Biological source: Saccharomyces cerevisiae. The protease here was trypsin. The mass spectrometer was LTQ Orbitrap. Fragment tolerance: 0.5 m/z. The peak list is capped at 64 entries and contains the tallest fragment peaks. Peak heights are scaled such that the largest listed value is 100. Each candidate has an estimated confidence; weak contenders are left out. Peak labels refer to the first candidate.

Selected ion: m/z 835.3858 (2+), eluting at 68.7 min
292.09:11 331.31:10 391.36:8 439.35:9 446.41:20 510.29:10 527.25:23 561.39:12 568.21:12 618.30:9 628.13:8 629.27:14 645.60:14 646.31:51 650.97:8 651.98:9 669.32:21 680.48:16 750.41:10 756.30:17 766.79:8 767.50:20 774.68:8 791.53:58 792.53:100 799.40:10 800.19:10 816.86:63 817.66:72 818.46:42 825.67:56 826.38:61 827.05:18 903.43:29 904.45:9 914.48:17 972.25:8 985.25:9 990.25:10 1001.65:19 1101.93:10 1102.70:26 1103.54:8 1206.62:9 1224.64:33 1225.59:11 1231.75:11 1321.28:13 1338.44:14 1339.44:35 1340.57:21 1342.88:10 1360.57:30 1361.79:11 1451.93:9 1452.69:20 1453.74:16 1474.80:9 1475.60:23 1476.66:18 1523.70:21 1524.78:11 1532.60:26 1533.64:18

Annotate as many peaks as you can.
292.09 = b3-H2O+, 439.35 = b4+, 568.21 = b5+, 669.32 = b6+, 680.48 = y6+, 750.41 = y7-NH3+ or b14-H2O++, 756.30 = b7+, 767.50 = y7+, 826.38 = parent-H2O++, 903.43 = b8+, 904.45 = b8+ iso1, 914.48 = y8+, 990.25 = b9+, 1001.65 = y9+, 1102.70 = y10+, 1231.75 = y11+, 1360.57 = y12+, 1475.60 = y13+, 1476.66 = y13+ iso1, 1532.60 = y14+, 1533.64 = y14+ iso1

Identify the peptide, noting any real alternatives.
#1 HGDEETSFSLDDIAK(+6.02) (0.99)

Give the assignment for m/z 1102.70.
The peak at m/z 1102.70 comes from y10+, that is, the last 10 residues (TSFSLDDIAK), charge 1+.

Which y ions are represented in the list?
y6, y7, y8, y9, y10, y11, y12, y13 and y14.

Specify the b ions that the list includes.
b4, b5, b6, b7, b8 and b9.

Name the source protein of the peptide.
tRNA (34-2'-O)-methyltransferase regulator RTT10 (RTT10, Q08924), residues 306 to 320.